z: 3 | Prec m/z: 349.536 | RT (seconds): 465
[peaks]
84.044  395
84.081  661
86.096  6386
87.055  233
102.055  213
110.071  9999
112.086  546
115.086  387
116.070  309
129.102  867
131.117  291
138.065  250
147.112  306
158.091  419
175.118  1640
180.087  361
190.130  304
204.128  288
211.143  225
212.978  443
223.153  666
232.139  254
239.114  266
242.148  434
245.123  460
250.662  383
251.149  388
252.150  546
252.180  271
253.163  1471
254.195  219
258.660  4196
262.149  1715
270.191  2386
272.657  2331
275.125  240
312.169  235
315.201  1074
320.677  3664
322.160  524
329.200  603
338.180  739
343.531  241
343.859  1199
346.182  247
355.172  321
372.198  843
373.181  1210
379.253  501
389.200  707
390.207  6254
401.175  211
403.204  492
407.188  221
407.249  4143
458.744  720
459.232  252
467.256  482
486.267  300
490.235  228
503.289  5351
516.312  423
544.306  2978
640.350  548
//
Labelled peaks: 84.044 = imm(Q-17), 86.096 = imm(L/I), 110.071 = imm(H), 112.086 = imm(R-17), 158.091 = y1-17, 175.118 = y1, 204.128 = b3^2+, 223.153 = int(HL-28), 242.148 = int(LQ), 245.123 = y2-17, 251.149 = int(HL), 252.150 = y4^2+, 252.180 = b2-18, 253.163 = b2-17, 262.149 = y2, 270.191 = b2, 272.657 = b4^2+, 275.125 = int(HH), 320.677 = y5^2+, 329.200 = b5^2+, 343.531 = precursor-18^3+, 343.859 = precursor-17^3+, 372.198 = y3-18, 373.181 = y3-17, 379.253 = a3, 390.207 = y3, 407.249 = b3, 458.744 = y7-17^2+, 467.256 = y7^2+, 486.267 = y4-17, 503.289 = y4, 516.312 = a4, 544.306 = b4, 640.350 = y5
Suggested sequence: LRHHLQSR (prob. 99%)
Modified residues: none
Intensity explained: 80%
Source protein: 2-oxoisovalerate dehydrogenase subunit alpha, mitochondrial (BCKDHA, P11178)
Location: 374-381
Observed mass: 1045.586 Da

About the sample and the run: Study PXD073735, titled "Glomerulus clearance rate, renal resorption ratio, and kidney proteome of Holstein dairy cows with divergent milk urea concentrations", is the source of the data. The sample comes from Bos taurus. Recorded for this sample: strain: German Holstein; material: kidney cortex and medulla; medium: total mixed ration, 15% crude protein. Proteolytic enzyme: trypsin. Acquisition was done on Q Exactive HF.